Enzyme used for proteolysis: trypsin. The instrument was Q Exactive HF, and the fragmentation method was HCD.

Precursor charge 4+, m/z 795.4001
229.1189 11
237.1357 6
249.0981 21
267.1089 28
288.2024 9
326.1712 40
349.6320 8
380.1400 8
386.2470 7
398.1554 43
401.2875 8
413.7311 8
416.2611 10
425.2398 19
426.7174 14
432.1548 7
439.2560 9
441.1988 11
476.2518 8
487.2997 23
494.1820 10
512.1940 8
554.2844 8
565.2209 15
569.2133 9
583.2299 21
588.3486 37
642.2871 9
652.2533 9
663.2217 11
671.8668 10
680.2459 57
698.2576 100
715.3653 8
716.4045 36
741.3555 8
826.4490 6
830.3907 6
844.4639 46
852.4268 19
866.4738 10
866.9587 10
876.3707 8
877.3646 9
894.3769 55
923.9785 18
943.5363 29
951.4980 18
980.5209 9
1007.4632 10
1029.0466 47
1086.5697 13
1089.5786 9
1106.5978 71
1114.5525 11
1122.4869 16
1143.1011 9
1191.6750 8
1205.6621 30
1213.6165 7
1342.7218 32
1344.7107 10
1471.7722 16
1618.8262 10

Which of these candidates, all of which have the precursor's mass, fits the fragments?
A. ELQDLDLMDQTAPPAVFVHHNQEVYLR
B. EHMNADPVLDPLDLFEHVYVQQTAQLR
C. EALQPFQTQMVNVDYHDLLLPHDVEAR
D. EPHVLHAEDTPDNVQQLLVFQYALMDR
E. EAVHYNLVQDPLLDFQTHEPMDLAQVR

Answer B: EHMNADPVLDPLDLFEHVYVQQTAQLR.

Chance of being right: 0.99
Peak labels:
mz,ion
698.2576,b6
1106.5978,y9
680.2459,b6-H2O
894.3769,b8
1029.0466,y17^2
844.4639,y7
398.1554,b3
326.1712,internal-LDP
588.3486,y5
716.4045,y6
1342.7218,y11
1205.6621,y10
943.5363,y8
267.1089,b2
487.2997,y4
583.2299,b5
249.0981,b2-H2O
425.2398,internal-DPVL
923.9785,y15^2
1471.7722,y12
1122.4869,b10
565.2209,b5-H2O
1086.5697,y18^2
229.1189,internal-LD
441.1988,internal-DPLD
1618.8262,y13
671.8668,y11^2
416.2611,y3
866.4738,y14^2
494.1820,b4-H2O
1007.4632,b9
288.2024,y2
1089.5786,y9-NH3
1143.1011,y19^2
439.2560,internal-LDPL
980.5209,y16^2
715.3653,internal-PLDLFE
512.1940,b4
876.3707,b8-H2O
349.6320,b6^2
413.7311,y7-H2O^2
380.1400,b3-H2O
432.1548,internal-MNAD
237.1357,internal-HV
826.4490,y7-H2O